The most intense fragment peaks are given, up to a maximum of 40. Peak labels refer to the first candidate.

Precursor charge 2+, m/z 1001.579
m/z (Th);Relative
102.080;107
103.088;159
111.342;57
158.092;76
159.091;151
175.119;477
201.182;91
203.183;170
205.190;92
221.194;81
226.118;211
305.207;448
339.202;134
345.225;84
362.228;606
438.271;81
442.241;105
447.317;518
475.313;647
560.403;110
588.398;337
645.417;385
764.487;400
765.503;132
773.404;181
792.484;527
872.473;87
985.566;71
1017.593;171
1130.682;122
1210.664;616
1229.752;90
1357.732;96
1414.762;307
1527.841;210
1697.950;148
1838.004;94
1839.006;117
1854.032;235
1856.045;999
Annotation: 175.119 = y1, 345.225 = y3, 773.404 = y6, 872.473 = y7, 985.566 = y8, 1210.664 = y10, 1357.732 = y11, 1414.762 = y12, 1527.841 = y13, 362.228 = b1, 475.313 = b2, 588.398 = b3, 645.417 = b4, 792.484 = b5, 1017.593 = b7, 1130.682 = b8, 1229.752 = b9, 158.092 = y1-NH3, 442.241 = y4-NH3, 447.317 = a2, 560.403 = a3, 226.118 = internal PQ, 339.202 = internal PQI, 438.271 = internal PQIV, 159.091 = imm. W
Peptide call: (+304.21)-GILGFPQIVWQNAVR
How sure: 99%
Also possible: -
Modified residues: an iTRAQ 8-plex tag on the N-terminus
Molecular formula: C87[13C]7H148N25[15N]O22
Cleavages seen: 10 of 14
Source protein: Phycobilisome rod-core linker polypeptide (cpcG, B0JVR3)
Species: Microcystis aeruginosa
Observed mass: 2001.143 Da
Order not fixed by the main ion series: P6-Q7, W10-N12, A13-V14

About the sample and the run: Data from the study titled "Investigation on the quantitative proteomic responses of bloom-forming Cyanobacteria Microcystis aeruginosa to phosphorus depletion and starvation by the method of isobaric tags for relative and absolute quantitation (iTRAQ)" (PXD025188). The origin of the sample is Microcystis aeruginosa. Experimental condition: strain: FACHB-905; material: cells; medium: BG-11 with varied phosphorus; time: 7 days; mixed conditions: phosphorus 5.4 mg/L (2 replicates), 0.054 mg/L (3 replicates), 0 mg/L (3 replicates); fraction: SCX fraction 7. Digest: trypsin. The instrument in this experiment was Q Exactive HF; ions were fragmented by HCD.